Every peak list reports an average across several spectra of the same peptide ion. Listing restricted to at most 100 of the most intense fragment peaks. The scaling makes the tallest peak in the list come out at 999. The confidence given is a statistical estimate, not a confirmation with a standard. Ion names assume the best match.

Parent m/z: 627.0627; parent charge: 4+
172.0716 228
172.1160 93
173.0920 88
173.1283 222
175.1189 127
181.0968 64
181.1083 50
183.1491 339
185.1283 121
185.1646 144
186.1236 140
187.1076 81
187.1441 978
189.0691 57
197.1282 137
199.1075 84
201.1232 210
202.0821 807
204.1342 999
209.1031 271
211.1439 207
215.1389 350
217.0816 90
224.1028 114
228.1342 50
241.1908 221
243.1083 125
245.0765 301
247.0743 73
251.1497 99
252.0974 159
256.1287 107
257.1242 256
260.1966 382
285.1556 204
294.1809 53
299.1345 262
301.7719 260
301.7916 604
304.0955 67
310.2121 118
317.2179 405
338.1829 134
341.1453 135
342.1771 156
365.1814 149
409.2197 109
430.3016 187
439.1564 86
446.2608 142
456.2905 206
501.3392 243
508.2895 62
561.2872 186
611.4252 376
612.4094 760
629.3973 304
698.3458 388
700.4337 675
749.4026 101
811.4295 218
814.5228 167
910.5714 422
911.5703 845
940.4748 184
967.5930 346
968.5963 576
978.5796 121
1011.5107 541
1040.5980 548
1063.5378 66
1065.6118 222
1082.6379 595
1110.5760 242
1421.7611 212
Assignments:
* 260.1966 = y2
* 446.2608 = y4
* 561.2872 = y5
* 698.3458 = y6
* 811.4295 = y7
* 940.4748 = y8
* 1011.5107 = y9
* 1110.5760 = y10
* 1421.7611 = y13
* 202.0821 = b3
Peptide matches:
1. SGGMDEVSLHAPTIVAELHDGEIK (90%)
Formula: C107H173N29O38S
Matched intensity: 17%
Bond coverage: 10 of 23
Protein match: Bifunctional protein TrpGD (trpGD, P00904)

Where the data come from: The sample comes from Escherichia coli. These are HCD spectra.